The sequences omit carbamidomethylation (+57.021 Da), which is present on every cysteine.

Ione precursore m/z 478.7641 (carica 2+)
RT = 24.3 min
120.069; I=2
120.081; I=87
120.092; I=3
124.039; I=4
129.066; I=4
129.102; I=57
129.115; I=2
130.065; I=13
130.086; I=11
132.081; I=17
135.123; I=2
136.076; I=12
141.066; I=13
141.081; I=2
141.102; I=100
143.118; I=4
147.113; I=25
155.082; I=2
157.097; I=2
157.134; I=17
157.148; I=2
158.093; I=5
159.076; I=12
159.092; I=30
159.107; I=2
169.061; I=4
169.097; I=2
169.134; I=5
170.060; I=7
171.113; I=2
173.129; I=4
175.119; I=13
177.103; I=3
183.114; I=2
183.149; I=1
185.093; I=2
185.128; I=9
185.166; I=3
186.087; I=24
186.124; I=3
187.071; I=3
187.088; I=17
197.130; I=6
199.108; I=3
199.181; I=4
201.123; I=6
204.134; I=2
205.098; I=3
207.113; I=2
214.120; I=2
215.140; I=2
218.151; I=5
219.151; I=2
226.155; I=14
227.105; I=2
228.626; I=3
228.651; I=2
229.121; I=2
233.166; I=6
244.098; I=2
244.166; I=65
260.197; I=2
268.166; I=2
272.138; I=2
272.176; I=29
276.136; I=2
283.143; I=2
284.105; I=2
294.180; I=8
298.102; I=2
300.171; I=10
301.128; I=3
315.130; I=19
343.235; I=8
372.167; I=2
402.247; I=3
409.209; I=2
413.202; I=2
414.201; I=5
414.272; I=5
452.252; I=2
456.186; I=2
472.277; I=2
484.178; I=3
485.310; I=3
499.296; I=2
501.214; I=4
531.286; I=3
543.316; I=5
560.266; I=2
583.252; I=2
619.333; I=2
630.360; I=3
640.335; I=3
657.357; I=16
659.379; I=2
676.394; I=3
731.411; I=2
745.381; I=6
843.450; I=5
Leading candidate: LWNAEVPK - 99%
Modified residues: none; Molecular formula: C45H69N11O12; Calculated mass: 955.5127 Da; Precursor mass error: +1.0 ppm; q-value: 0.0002; Residues whose order the peaks leave open: L1-W2
Annotated peaks: 147.113 is y1 | 244.166 is y2 | 343.235 is y3 | 472.277 is y4 | 543.316 is y5 | 657.357 is y6 | 300.171 is b2 | 129.102 is y1-H2O | 130.086 is y1-NH3 | 226.155 is y2-H2O | 640.335 is y6-NH3 | 272.176 is a2 | 315.130 is internal NAE | 372.167 is internal WNA | 414.201 is internal NAEV | 501.214 is internal WNAE | 159.092 is imm(W)

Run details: The peptides come from proteins digested with trypsin. Spectra were acquired by HCD fragmentation; the instrument was Q Exactive HF.